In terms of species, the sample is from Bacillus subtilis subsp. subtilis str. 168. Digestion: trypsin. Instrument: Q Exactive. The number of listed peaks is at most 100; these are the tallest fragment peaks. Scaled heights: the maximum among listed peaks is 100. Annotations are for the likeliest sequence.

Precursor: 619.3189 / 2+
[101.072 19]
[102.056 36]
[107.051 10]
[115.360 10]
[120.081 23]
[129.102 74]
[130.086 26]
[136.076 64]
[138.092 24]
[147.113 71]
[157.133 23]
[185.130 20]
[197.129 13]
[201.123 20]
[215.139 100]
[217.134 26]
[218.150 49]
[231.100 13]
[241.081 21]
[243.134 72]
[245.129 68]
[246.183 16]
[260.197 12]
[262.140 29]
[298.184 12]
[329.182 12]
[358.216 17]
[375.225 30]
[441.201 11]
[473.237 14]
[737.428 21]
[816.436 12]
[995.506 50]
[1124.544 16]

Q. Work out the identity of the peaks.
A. 147.113 y1+ +K; 246.183 y2+ +V; 737.428 y6+; 995.506 y8+ +EE; 1124.544 y9+ +E; 243.134 b2+ +IE; 129.102 y1-H2O+; 130.086 y1-NH3+; 215.139 a2+; 201.123 internal-SL; 329.182 internal-QSL; 101.072 immonium Q; 102.056 immonium E; 136.076 immonium Y

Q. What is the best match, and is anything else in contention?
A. IEEEYQSLVK
Confidence in the match: 99%